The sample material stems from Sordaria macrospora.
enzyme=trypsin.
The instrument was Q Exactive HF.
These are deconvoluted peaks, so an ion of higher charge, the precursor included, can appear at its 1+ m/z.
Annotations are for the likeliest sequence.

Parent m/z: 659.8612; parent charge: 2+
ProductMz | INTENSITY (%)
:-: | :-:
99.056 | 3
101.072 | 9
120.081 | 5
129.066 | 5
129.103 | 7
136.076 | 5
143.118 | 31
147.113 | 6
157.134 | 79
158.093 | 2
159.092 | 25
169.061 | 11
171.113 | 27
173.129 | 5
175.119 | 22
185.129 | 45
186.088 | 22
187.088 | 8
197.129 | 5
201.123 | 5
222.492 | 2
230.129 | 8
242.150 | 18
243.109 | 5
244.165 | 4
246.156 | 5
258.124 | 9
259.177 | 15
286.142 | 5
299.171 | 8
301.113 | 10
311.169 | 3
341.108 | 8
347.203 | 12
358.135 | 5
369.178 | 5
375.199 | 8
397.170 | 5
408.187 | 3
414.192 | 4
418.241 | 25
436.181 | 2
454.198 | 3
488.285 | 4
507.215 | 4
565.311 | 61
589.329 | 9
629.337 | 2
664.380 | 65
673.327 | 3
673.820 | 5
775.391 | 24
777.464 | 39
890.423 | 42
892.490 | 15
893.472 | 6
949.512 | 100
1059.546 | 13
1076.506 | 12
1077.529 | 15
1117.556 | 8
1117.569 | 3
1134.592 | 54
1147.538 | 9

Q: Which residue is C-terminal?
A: R (arginine).

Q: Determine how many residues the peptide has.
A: Length: 13 residues.

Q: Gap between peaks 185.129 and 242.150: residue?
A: Here the gap is 57.021, a match for glycine (G) with its residue mass of 57.021.

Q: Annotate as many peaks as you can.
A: 175.119 is y1; 246.156 is y2; 347.203 is y3; 418.241 is y4; 565.311 is y5; 664.380 is y6; 777.464 is y7; 892.490 is y8; 949.512 is y9; 1134.592 is y11; 185.129 is b2; 242.150 is b3; 158.093 is y1-NH3; 1117.569 is y11-NH3; 157.134 is a2; 143.118 is LG-CO internal; 171.113 is LG internal; 186.088 is GQ internal; 243.109 is GQG internal; 286.142 is GDI internal; 299.171 is LGQ internal; 301.113 is QGD internal; 358.135 is GQGD internal; 101.072 is immonium Q; 120.081 is immonium F

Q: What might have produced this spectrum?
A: ALGQGDIVFATAR
Match confidence: confident, 99%

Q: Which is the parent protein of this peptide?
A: Uncharacterized protein (SMACR_02761, A0A8S8ZGV8), residues 28 to 40.

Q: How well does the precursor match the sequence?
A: Against the calculated m/z of 659.8593, the error is +2.8 ppm.

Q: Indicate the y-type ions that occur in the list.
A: y1, y2, y3, y4, y5, y6, y7, y8, y9 and y11.

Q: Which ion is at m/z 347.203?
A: The ion at m/z 347.203 is y3, corresponding to the last 3 residues (TAR), charge 1+.